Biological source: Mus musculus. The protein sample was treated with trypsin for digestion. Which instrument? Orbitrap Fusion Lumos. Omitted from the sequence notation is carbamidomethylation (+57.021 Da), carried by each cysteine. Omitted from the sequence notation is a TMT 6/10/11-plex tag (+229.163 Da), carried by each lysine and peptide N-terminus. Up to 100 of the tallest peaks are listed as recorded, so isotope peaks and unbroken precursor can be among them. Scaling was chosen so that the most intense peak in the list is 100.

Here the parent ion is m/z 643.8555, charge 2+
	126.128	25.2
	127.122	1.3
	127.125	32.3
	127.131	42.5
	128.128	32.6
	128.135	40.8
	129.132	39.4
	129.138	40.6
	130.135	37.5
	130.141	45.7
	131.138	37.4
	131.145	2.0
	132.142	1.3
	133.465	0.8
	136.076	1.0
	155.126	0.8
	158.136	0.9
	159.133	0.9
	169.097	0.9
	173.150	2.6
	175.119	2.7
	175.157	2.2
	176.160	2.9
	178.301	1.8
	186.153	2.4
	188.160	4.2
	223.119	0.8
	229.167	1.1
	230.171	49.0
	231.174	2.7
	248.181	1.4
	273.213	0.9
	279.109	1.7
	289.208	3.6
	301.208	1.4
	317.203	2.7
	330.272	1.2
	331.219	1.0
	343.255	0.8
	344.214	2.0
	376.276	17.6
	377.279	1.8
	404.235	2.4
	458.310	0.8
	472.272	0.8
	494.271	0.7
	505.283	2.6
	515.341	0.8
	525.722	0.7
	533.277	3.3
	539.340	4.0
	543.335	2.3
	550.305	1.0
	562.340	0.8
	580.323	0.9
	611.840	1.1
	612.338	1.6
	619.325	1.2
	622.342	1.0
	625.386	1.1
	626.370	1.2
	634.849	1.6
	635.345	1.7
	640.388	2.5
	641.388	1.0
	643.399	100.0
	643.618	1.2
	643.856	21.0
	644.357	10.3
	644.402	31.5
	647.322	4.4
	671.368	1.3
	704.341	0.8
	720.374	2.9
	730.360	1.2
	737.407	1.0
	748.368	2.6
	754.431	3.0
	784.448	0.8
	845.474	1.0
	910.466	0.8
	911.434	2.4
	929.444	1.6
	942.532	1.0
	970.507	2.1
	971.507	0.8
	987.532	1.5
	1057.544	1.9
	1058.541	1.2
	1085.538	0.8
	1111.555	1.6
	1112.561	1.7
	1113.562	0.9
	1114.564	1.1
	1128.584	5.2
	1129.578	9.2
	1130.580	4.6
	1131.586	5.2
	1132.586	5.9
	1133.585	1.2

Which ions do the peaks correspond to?
126.13 → reporter ion
127.12 → reporter ion
127.13 → reporter ion
127.13 → reporter ion
128.13 → reporter ion
128.14 → reporter ion
129.13 → reporter ion
129.14 → reporter ion
130.14 → reporter ion
130.14 → reporter ion
131.14 → reporter ion
131.15 → reporter ion
132.14 → reporter ion M+1
136.08 → immonium Y
230.17 → cleaved tag
231.17 → cleaved tag M+1
289.21 → a1
317.20 → b1
376.28 → y1
377.28 → y1 M+1
404.24 → b2
505.28 → a3
533.28 → b3
539.34 → y2
619.33 → a4
634.85 → prec-H2O++
635.35 → prec-NH3++
640.39 → y3
641.39 → y3 M+1
643.86 → prec++
644.36 → prec++ M+1
647.32 → b4
720.37 → a5
730.36 → b5-H2O
737.41 → y4-NH3
748.37 → b5
754.43 → y4
911.43 → b6
970.51 → y6
971.51 → y6 M+1

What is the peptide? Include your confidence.
SSENTYK
Assignment confidence: confident, 99%
Competing matches: none in contention

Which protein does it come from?
Voltage-dependent R-type calcium channel subunit alpha-1E (Cacna1e, Q61290), residues 2002 to 2008.

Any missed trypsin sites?
It has none.